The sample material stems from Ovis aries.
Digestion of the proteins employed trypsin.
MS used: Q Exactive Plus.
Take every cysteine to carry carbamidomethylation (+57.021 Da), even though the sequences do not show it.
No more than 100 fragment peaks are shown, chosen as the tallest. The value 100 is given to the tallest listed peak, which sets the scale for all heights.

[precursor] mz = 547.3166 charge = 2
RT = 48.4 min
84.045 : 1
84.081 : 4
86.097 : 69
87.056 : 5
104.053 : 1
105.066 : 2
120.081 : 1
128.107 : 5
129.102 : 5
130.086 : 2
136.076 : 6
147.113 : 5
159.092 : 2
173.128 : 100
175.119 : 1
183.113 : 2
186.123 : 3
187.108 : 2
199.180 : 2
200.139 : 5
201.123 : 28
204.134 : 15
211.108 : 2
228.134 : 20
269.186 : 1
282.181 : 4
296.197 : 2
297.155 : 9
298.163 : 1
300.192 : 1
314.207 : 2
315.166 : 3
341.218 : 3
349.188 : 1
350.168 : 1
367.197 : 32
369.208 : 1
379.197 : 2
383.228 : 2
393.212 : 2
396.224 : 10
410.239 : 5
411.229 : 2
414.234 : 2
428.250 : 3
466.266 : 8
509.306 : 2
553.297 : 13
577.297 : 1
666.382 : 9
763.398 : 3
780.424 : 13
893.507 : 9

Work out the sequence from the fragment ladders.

With m/z 547.3166 and charge 2+, the precursor has a neutral mass of 1092.619 Da.

The y series goes from the C-terminus, and its starting value is water plus a proton (19.018):
y1 147.113: +128.095 = K
y2 204.134: +57.021 = G
y3 367.197: +163.063 = Y
y4 466.266: +99.069 = V
y5 553.297: +87.031 = S
y6 666.382: +113.085 = L/I
y7 780.424: +114.042 = N
y8 893.507: +113.083 = L/I
Mass difference, last y ion to MH+: 200.12 = possibly L/I + S, or T + V

We read the b series from the N-terminus, starting from a proton (1.007):
b2 201.123: +200.116 = possibly L/I + S, or T + V
b3 314.207: +113.084 = L/I
b4 428.250: +114.043 = N

That gives {200.116}LNLSVYGK; these steps do not settle the rest. Each L may be isoleucine.

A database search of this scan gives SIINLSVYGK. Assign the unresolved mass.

200.116 Da is SI, whose residues add up to 200.116.
Peptide mass: 1092.618 Da (calculated).

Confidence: confident
Assignments: 84.08 = Imm-K-NH3, 86.10 = Imm-L/I, 87.06 = Imm-N, 129.10 = y1-H2O, 130.09 = y1-NH3, 136.08 = Imm-Y, 147.11 = y1, 173.13 = a2, 183.11 = b2-H2O, 186.12 = y2-H2O, 187.11 = y2-NH3, 200.14 = internal-IN-CO, 201.12 = b2, 204.13 = y2, 228.13 = internal-IN, 282.18 = internal-LSV-H2O, 296.20 = b3-H2O, 297.16 = internal-NLS-H2O, 300.19 = internal-LSV, 314.21 = b3, 315.17 = internal-NLS, 341.22 = internal-IIN, 349.19 = y3-H2O, 350.17 = y3-NH3, 367.20 = y3, 410.24 = b4-H2O, 414.23 = internal-NLSV, 428.25 = b4, 466.27 = y4, 553.30 = y5, 666.38 = y6, 763.40 = y7-NH3, 780.42 = y7, 893.51 = y8